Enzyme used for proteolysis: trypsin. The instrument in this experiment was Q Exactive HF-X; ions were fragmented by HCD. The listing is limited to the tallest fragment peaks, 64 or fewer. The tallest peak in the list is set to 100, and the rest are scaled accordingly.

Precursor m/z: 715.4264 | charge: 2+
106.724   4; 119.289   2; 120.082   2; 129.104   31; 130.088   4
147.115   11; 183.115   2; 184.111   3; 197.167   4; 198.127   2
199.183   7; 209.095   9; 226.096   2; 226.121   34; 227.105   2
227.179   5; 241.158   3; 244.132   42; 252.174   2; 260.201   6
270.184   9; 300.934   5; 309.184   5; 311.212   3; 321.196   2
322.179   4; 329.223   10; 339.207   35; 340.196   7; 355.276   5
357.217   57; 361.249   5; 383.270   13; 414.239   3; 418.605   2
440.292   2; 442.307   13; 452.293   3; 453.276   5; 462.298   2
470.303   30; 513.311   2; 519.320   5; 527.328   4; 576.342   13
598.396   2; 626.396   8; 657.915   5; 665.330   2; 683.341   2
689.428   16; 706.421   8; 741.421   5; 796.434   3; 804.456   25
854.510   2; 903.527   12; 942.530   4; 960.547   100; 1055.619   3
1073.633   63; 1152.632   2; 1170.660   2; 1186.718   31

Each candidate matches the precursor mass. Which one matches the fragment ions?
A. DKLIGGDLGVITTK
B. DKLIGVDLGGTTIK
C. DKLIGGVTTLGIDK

B: DKLIGVDLGGTTIK.

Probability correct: 0.99
What each peak is:
m/z 129.10: y1-H2O
m/z 130.09: y1-NH3
m/z 147.12: y1
m/z 199.18: int LI-CO
m/z 226.12: b2-H2O
m/z 227.11: b2-NH3
m/z 227.18: int LI
m/z 244.13: b2
m/z 260.20: y2
m/z 270.18: int IGV
m/z 329.22: a3
m/z 339.21: b3-H2O
m/z 355.28: int KLI
m/z 357.22: b3
m/z 361.25: y3
m/z 383.27: int LIGV
m/z 442.31: a4
m/z 452.29: b4-H2O
m/z 453.28: b4-NH3
m/z 462.30: y4
m/z 470.30: b4
m/z 519.32: y5
m/z 527.33: b5
m/z 576.34: y6
m/z 598.40: a6
m/z 626.40: b6
m/z 657.92: y13(2+)
m/z 689.43: y7
m/z 706.42: precursor-H2O(2+)
m/z 741.42: b7
m/z 804.46: y8
m/z 854.51: b8
m/z 903.53: y9
m/z 942.53: y10-H2O
m/z 960.55: y10
m/z 1055.62: y11-H2O
m/z 1073.63: y11
m/z 1152.63: b12-H2O
m/z 1170.66: b12
m/z 1186.72: y12